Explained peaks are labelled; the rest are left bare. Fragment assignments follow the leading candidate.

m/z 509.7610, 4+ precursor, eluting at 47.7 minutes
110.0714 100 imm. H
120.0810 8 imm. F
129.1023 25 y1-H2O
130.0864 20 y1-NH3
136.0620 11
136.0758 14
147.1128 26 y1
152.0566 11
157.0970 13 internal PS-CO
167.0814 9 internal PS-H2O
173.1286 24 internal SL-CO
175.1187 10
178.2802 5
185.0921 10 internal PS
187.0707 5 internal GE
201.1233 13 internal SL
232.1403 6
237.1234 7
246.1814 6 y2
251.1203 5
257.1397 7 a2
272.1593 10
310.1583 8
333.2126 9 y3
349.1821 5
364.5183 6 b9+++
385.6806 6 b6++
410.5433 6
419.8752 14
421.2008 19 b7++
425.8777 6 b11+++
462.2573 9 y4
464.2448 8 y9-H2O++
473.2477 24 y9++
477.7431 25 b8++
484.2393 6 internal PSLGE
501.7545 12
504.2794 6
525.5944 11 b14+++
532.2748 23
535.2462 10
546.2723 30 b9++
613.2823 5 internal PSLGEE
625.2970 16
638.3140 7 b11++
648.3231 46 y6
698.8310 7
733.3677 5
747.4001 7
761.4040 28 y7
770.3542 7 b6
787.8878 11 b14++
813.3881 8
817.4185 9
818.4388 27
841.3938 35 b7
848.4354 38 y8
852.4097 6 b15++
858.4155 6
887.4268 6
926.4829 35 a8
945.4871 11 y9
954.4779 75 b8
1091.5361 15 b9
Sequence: HFAREEAIHPSLGEESVK (prob. 99%)
Chemical formula: C89H138N26O29 | Theoretical neutral mass: 2035.0123 Da | Precursor error: +1.3 ppm | Explained intensity: 75% | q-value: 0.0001 | Measured neutral mass: 2035.015 Da | Residues whose order the peaks leave open: H1-E6, G13-E14

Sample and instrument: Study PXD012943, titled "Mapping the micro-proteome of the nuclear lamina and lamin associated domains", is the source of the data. The sample analysed here came from Mus musculus. Proteins were digested with trypsin. Acquisition details: instrument LTQ Orbitrap, fragmentation HCD.